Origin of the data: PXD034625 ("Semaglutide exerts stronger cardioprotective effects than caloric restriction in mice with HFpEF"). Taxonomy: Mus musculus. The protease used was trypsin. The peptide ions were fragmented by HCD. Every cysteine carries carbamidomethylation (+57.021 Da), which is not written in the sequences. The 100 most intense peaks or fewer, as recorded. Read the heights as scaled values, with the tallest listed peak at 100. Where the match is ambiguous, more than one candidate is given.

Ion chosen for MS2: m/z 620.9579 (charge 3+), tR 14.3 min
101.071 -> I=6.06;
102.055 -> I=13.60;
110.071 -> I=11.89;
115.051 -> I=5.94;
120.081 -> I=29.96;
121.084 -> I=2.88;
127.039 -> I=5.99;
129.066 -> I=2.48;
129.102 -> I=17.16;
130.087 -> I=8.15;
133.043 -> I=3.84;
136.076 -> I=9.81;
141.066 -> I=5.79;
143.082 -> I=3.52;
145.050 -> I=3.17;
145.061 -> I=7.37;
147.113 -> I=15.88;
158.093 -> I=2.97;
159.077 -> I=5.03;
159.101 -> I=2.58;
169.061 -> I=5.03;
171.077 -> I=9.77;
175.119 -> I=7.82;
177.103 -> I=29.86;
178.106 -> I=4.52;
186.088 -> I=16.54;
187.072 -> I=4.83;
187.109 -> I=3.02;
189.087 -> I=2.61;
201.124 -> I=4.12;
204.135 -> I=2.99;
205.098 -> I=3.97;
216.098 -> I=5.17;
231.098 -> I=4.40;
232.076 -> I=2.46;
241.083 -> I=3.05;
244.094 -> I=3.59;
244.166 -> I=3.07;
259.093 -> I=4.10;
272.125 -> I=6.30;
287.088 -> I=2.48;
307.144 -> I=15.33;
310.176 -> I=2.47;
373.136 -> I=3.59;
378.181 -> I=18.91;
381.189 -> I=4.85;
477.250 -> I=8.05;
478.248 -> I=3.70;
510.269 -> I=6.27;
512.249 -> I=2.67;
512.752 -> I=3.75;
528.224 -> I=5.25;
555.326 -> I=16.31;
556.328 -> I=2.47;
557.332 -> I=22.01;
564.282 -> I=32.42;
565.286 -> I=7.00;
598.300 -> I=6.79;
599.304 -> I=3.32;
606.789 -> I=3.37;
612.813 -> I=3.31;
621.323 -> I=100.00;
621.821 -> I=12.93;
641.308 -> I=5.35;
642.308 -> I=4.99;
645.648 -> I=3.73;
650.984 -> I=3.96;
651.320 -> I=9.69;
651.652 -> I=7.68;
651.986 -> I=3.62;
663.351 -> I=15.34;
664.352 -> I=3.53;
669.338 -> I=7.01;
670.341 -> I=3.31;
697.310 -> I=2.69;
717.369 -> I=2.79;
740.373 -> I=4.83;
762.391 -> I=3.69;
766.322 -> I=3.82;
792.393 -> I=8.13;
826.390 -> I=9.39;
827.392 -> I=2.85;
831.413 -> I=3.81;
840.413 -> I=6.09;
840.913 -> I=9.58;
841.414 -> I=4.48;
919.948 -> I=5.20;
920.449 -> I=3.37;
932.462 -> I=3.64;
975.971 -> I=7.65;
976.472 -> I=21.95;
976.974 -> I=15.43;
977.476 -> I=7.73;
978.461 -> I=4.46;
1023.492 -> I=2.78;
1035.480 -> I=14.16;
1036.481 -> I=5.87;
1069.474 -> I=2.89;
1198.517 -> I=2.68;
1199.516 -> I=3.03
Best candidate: ANLM(+15.99)H(+15.99)NLGGEEVSVACK
Assignment confidence: tentative
Precursor neutral mass: 1859.852 Da
Annotated peaks: 147.11 y1; 307.14 y2; 378.18 y3; 477.25 y4; 564.28 y5; 663.35 y6; 792.39 y7; 978.46 y9; 1035.48 y10; 186.09 b2; 826.39 b7; 1069.47 b10; 1198.52 b11; 129.10 y1-H2O; 130.09 y1-NH3; 169.06 b2-NH3; 762.39 b7-CH4SO; 158.09 a2; 244.09 internal GGE; 373.14 internal GGEE; 381.19 internal H(+15.99)NL; 528.22 internal NLM(+15.99)H(+15.99); 102.06 imm. E; 110.07 imm. H; 133.04 imm. C(cam); 565.29 y5 13C; 664.35 y6 13C; 827.39 b7 13C; 1036.48 y10 13C; 1199.52 b11 13C